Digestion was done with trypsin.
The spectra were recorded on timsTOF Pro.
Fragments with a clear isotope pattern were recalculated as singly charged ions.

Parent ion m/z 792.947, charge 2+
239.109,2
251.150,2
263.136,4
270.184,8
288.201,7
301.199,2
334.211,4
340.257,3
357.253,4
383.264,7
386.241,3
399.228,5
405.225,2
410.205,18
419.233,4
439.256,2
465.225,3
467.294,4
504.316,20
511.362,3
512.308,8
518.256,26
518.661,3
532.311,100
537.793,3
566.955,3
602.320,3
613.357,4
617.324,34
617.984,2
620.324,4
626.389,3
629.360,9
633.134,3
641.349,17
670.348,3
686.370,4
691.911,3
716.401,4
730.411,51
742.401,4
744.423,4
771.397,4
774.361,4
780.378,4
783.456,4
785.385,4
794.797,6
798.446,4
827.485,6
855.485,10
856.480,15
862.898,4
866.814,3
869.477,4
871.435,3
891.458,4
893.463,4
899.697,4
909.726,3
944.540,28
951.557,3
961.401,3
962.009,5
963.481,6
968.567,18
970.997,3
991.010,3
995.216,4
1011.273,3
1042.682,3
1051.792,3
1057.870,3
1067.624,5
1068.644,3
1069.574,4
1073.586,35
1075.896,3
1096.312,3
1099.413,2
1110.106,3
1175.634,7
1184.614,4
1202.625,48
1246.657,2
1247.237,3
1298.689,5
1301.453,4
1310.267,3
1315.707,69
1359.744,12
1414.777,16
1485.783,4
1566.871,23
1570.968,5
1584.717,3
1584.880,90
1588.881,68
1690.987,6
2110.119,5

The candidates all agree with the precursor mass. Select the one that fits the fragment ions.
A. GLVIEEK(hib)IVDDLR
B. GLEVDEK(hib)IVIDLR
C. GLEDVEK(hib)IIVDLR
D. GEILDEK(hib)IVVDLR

GLVIEEK(hib)IVDDLR, choice A.

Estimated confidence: 90%
Peak labels: 288.201 -> y2+, 518.256 -> y4+, 617.324 -> y5+, 730.411 -> y6+, 944.540 -> y7+, 1073.586 -> y8+, 1202.625 -> y9+, 1315.707 -> y10+, 1414.777 -> y11+, 270.184 -> b3+, 383.264 -> b4+, 512.308 -> b5+, 641.349 -> b6+, 855.485 -> b7+, 968.567 -> b8+, 1067.624 -> b9+, 1184.614 -> y9-H2O+, 1298.689 -> y10-NH3+, 613.357 -> a6+, 827.485 -> a7+, 1584.880 -> prec+